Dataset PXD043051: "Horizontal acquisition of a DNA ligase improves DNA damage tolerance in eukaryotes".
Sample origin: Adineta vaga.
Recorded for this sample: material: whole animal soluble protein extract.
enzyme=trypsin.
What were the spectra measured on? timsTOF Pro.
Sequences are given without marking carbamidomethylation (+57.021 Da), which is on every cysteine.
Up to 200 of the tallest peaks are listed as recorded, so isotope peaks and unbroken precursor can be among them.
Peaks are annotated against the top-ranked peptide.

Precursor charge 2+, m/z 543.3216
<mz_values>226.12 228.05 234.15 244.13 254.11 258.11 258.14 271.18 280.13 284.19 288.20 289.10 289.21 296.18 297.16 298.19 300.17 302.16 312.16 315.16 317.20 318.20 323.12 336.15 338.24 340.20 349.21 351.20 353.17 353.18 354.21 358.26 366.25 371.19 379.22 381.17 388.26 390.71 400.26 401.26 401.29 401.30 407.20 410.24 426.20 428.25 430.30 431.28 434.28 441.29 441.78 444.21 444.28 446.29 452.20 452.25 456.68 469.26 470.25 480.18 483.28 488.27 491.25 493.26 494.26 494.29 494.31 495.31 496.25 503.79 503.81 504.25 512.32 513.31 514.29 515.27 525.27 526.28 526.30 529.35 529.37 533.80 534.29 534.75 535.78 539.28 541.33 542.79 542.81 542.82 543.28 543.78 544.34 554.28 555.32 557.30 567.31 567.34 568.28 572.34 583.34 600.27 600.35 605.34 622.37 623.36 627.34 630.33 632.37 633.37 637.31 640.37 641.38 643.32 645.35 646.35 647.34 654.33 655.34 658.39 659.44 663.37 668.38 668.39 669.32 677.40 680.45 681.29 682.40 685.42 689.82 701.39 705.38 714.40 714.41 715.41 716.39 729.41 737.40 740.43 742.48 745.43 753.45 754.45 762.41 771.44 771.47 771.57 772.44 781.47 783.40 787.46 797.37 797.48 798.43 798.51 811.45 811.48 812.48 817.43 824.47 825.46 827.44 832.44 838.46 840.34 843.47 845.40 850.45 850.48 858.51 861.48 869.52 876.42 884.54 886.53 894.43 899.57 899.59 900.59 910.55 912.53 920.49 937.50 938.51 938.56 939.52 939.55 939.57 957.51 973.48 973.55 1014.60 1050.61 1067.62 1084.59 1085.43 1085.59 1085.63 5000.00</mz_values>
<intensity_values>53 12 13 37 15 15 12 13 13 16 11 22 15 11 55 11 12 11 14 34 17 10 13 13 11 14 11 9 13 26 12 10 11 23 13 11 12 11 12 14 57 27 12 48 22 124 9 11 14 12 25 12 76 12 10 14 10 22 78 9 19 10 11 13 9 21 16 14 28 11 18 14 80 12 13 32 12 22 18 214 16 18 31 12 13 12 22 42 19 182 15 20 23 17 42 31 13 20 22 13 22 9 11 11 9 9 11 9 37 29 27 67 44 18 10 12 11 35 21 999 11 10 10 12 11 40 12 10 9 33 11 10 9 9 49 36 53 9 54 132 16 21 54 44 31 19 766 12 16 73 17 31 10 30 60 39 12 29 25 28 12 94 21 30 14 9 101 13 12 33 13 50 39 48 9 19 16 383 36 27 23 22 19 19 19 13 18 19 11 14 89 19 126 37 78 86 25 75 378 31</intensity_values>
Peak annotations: y2 +IR = 288.20; y3 +L = 401.29; y4 +Q = 529.35; y5 +E = 658.39; y6 +I = 771.47; y7 +K = 899.57; y8 +D = 1014.60; b3 +ADK = 315.16; b4 +I = 428.25; b5 +E = 557.30; b7 +QL = 798.43; y2-NH3 = 271.18; y4-NH3 = 512.32; y5-H2O = 640.37; y7-H2O 2+ = 441.29; y7-NH3 2+ = 441.78; b3-H2O = 297.16; b4-H2O = 410.24; b5-H2O = 539.28; b7-H2O 2+ = 390.71; a4 = 400.26; prec = 1085.63; internal-DK = 244.13; y5-H2O iso1 = 641.38
Rank 1: ADKIEQLIR 99%
Mods: none | Molecular formula: C47H84N14O15 | Explained intensity: 46% | Backbone bonds with an ion: 7 of 8 | Neutral mass: 1084.629 Da | Residues whose order the peaks leave open: I8-R9